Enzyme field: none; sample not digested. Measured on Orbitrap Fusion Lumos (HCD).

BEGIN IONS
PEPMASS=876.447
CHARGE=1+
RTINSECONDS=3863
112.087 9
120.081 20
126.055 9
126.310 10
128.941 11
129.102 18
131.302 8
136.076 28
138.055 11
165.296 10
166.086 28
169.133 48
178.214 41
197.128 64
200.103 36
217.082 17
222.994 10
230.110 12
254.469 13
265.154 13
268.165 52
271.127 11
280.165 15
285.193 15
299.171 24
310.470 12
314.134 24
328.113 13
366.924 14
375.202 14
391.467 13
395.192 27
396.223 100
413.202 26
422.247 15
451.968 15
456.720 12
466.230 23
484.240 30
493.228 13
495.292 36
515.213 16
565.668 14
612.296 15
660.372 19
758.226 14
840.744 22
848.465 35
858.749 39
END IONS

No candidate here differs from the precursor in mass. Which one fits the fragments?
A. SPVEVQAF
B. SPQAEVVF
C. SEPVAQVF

Answer: C
Matches (b and y ions) = 2 for A, 3 for B and 8 for C.

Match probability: 99%
Fragment annotation:
ion	m/z
immonium F	120.081
y(1)	166.086
b(2)	217.082
y(2)	265.154
internal-PVA	268.165
internal-VAQ	299.171
b(3)	314.134
y(3)-H2O	375.202
b(4)-H2O	395.192
internal-PVAQ	396.223
b(4)	413.202
b(5)-H2O	466.230
b(5)	484.240
internal-PVAQV	495.292
b(6)	612.296
y(6)	660.372